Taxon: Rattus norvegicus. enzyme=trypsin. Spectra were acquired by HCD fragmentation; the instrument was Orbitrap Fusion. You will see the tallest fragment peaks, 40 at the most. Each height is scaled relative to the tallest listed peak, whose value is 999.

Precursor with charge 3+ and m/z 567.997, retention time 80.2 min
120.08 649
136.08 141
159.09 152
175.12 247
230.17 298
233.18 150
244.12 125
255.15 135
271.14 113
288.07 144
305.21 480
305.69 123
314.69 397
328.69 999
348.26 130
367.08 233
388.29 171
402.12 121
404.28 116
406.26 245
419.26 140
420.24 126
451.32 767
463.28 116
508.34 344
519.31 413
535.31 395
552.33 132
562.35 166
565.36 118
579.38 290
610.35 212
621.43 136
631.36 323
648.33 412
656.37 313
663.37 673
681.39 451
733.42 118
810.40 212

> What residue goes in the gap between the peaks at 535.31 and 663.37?
The residue mass of glutamine (Q) is 128.06, which matches the gap of 128.06.

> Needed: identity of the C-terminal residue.
Lysine (K)

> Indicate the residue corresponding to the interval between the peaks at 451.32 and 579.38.
The gap amounts to 128.06; the matching residue is glutamine (Q) at residue mass 128.06.

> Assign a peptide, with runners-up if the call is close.
(tmtpro)-TEQM(ox)ISIQK(tmtpro) [almost certain, 99%]

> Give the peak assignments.
tag ion	305.21
b1	406.26
y1	451.32
b2	535.31
y2-NH3	562.35
y2	579.38
b3	663.37
b4	810.40

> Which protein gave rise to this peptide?
Ephexin-1 (Ngef, Q5BKC9), residues 455 to 463.